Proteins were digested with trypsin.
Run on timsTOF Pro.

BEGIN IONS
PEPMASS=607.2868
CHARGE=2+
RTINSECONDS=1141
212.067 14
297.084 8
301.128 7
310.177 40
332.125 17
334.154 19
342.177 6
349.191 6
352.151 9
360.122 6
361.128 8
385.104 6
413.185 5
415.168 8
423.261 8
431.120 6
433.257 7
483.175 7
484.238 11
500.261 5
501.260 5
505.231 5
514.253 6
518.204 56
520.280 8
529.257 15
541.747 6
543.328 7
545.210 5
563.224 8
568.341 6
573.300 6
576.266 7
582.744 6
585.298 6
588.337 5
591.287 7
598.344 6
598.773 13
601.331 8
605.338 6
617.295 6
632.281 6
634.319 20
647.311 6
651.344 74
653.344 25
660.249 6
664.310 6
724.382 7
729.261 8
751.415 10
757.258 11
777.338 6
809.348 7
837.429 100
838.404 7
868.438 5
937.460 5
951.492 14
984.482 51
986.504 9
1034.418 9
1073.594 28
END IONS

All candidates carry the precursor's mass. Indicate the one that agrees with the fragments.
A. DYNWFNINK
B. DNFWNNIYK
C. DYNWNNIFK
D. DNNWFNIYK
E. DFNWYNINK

Answer: B
Number of matched b and y ions: 0 for A, 6 for B, 0 for C, 3 for D and 3 for E.

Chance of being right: 99%
Peak identities:
- 837.429: y6
- 651.344: y5
- 984.482: y7
- 310.177: y2
- 634.319: y5-NH3
- 334.154: int FW
- 212.067: b2-H2O
- 598.773: precursor-NH3^2+
- 484.238: y7-NH3^2+
- 423.261: y3
- 563.224: b4
- 520.280: y4-NH3
- 301.128: int WN
- 360.122: b3-NH3
- 342.177: int NNI
- 660.249: b5-NH3
- 545.210: b4-H2O